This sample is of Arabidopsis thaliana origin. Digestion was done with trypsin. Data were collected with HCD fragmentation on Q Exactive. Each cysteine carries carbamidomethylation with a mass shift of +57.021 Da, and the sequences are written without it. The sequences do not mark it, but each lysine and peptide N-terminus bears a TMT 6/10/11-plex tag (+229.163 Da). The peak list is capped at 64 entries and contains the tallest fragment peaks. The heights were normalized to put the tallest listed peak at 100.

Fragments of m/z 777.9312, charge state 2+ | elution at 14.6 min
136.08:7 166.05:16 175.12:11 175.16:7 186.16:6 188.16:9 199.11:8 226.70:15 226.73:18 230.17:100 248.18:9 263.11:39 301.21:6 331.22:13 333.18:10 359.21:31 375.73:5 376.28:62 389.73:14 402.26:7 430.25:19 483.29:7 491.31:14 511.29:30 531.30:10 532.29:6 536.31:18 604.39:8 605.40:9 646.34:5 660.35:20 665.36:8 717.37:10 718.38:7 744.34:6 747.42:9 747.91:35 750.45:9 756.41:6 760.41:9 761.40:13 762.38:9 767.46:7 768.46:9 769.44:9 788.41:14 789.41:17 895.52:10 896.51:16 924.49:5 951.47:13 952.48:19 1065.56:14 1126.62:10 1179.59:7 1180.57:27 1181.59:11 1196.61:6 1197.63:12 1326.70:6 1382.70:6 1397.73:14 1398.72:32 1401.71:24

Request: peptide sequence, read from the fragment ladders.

At charge 2+, a precursor m/z of 777.9312 gives a neutral mass of 1553.848 Da.

Series: y; read from: C-terminus; start: water plus a proton (19.018):
y1 376.28: +357.26 = K(+229.16)
y2 491.31: +115.03 = D
y3 604.39: +113.08 = L/I
y4 767.46: +163.07 = Y
y ion 895.52: +128.06 = possibly Q, or A + G
From the end of the y ladder to the whole peptide (MH+): 659.34 = an open gap

b series, read from the N-terminus, beginning at a proton (1.007):
b1 359.21: +358.20 = E with the terminal +229.16
b2 430.25: +71.04 = A
b3 531.30: +101.05 = T
b4 660.35: +129.05 = E
b5 717.37: +57.02 = G
b6 788.41: +71.04 = A
b7 951.47: +163.06 = Y
b9 1179.59: +228.12 = possibly D + L/I, or E + V
The gap from the last b ion to the whole peptide (MH+, less water) is 357.25, which corresponds to K(+229.16)

The peptide matched here is EATEGAYIDK; its mass is calculated as 1553.834 Da. These steps cannot tell L from I.

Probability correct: 0.99
Fragment assignments: y1 +K (376.28) | y2 +D (491.31) | y3 +I (604.39) | y4 +Y (767.46) | y6 +GA (895.52) | b1 +E (359.21) | b2 +A (430.25) | b3 +T (531.30) | b4 +E (660.35) | b5 +G (717.37) | b6 +A (788.41) | b7 +Y (951.47) | b9 +ID (1179.59) | a1 (331.22) | a2 (402.26) | a6 (760.41) | immonium Y (136.08) | tag ion (230.17) | b5 isotope (718.38)